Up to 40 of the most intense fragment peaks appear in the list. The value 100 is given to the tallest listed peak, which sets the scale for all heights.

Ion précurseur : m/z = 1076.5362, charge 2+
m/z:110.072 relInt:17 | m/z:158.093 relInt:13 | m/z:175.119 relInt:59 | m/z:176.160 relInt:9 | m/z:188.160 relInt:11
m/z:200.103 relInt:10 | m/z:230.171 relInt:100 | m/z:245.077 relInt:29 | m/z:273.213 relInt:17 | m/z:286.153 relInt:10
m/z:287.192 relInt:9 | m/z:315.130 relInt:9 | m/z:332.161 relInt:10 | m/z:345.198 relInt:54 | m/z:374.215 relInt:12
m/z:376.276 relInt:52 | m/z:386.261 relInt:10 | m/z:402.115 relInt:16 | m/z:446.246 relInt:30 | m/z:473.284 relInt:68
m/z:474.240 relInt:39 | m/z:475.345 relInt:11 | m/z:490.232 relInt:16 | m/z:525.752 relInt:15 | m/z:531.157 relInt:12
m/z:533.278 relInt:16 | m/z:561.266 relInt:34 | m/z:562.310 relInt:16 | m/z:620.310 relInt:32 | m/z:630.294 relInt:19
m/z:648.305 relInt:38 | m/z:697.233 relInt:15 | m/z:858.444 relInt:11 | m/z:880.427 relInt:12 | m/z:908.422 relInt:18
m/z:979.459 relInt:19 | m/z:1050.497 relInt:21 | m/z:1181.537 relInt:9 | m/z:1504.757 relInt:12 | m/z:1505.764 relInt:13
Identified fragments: 230.171 whole tag | 473.284 y4 | 175.119 y1 | 345.198 b1 | 474.240 b2 | 648.305 b4 | 620.310 a4 | 446.246 a2 | 1050.497 b8 | 979.459 b7 | 630.294 b4-H2O | 908.422 b6 | 533.278 a3 | 158.093 y1-NH3 | 1505.764 y14 isotope | 880.427 a6 | 374.215 y3 | 1504.757 y14 | 858.444 y8 | 286.153 y2-NH3 | 332.161 int(PYA) | 200.103 int(AQ) | 1181.537 b9 | 315.130 int(AQD)
Match: [TMT6plex]-DESSPYAAMLAAQDVAQR, probability 0.99
Molecular formula: C88[13C]4H147N24[15N]O32S
Error: +5.1 ppm
Protein's organism: Mus musculus
Residues the ladder does not order: P5-Y6, A11-D14, A16-Q17

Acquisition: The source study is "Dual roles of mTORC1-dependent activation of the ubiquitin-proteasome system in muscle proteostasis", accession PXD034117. Sample from Mus musculus. Experimental condition: material: skeletal muscle. Digestion: trypsin. Note that the instrument was Q Exactive HF.